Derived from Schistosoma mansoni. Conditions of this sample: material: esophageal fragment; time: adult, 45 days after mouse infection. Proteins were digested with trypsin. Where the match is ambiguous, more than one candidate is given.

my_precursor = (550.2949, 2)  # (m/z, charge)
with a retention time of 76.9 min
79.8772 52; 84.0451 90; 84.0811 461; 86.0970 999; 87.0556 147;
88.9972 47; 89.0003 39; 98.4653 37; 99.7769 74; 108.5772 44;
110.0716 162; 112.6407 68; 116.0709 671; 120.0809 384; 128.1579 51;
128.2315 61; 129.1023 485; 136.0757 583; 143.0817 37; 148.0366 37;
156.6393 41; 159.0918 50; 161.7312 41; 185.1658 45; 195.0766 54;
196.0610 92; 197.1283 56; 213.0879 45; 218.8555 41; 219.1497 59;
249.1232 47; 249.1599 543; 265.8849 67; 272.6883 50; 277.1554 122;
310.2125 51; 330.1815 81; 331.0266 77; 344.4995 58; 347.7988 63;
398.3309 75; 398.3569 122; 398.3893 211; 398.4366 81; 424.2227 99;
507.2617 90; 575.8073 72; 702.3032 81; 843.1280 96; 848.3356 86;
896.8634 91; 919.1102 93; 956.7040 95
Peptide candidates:
  YIFVTFVNP, probability 85%
  something else, probability 15%
Mods: none
Elemental formula: C56H78N10O13
Calculated monoisotopic mass: 1098.5750 Da
Matched intensity: 49%
Protein match: Fe2OG dioxygenase domain-containing protein (A0A5K4FFP2)
Position in protein: 713-721
Species: Schistosoma mansoni
Neutral mass: 1098.575 Da
Order not shown by the fragments: Y1-I2, V4-N8
Peak assignments:
mz,ion
86.0970,imm. L/I
87.0556,imm. N
116.0709,y1
120.0809,imm. F
136.0757,imm. Y
213.0879,y2-NH3
249.1232,TF internal
249.1599,a2
277.1554,b2
424.2227,b3